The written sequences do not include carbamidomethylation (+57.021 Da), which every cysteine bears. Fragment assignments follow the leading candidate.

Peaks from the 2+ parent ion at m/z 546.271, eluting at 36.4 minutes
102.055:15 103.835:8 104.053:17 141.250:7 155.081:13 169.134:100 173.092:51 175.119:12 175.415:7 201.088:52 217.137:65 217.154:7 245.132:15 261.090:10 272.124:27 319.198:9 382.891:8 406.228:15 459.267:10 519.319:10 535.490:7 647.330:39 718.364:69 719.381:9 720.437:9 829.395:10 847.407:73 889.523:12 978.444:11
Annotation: 847.407 y8 | 718.364 y7 | 217.137 a2 | 201.088 internal EA | 173.092 internal EA-28 | 647.330 y6 | 104.053 imm. M | 245.132 b2 | 102.055 imm. E | 175.119 y1 | 978.444 y9 | 829.395 y8-18 | 261.090 internal ME | 459.267 y4
Possible sequences:
- LMEAGMNVAR (near certain, 99%)
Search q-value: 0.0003
Observed mass: 1090.527 Da
Order not shown by the fragments: G5-M6, N7-A9

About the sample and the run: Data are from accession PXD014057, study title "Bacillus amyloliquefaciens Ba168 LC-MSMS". Sample: Bacillus amyloliquefaciens. The sample: strain: Ba168 (CGMCC 6462); material: culture supernatant proteins; medium: inorganic nitrogen medium (glucose, ammonium sulfate); time: 72 h; extract: ammonium sulfate precipitate, tryptic digest. enzyme=trypsin. Instrument = Q Exactive.